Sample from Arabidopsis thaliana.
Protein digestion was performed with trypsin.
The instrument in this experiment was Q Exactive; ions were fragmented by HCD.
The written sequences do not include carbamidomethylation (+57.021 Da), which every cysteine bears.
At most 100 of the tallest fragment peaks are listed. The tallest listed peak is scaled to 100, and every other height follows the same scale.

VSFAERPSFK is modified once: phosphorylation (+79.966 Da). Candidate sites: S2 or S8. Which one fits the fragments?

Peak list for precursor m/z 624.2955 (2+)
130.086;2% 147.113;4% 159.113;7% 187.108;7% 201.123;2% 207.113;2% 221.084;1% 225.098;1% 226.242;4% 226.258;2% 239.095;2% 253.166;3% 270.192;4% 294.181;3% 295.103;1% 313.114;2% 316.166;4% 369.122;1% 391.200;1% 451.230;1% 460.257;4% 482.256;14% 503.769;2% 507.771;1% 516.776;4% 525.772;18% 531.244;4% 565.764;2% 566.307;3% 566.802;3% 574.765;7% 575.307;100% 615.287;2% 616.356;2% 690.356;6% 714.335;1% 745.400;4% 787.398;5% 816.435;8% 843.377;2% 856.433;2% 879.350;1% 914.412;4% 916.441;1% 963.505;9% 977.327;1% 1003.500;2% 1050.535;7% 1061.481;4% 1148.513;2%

VSFAERPS(ph)FK, with S8 as the site. The signal assigned to b2 at 187.108, y8²⁺ at 531.244 and b6 at 690.356 is compatible with S8 and not with S2.

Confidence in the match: 99%
Peak labels:
| m/z | ion |
|---|---|
| 130.09 | y1-NH3 |
| 147.11 | y1 |
| 159.11 | a2 |
| 187.11 | b2 |
| 294.18 | y2 |
| 316.17 | b3-H2O |
| 460.26 | y4-H3PO4 |
| 482.26 | y8-H3PO4²⁺ |
| 525.77 | y9-H3PO4²⁺ |
| 531.24 | y8²⁺ |
| 574.77 | y9²⁺ |
| 575.31 | precursor-H3PO4²⁺ |
| 615.29 | precursor-H2O²⁺ |
| 616.36 | y5-H3PO4 |
| 690.36 | b6 |
| 714.34 | y5 |
| 745.40 | y6-H3PO4 |
| 816.44 | y7-H3PO4 |
| 843.38 | y6 |
| 856.43 | b8-H3PO4 |
| 914.41 | y7 |
| 963.51 | y8-H3PO4 |
| 1003.50 | b9-H3PO4 |
| 1050.54 | y9-H3PO4 |
| 1061.48 | y8 |
| 1148.51 | y9 |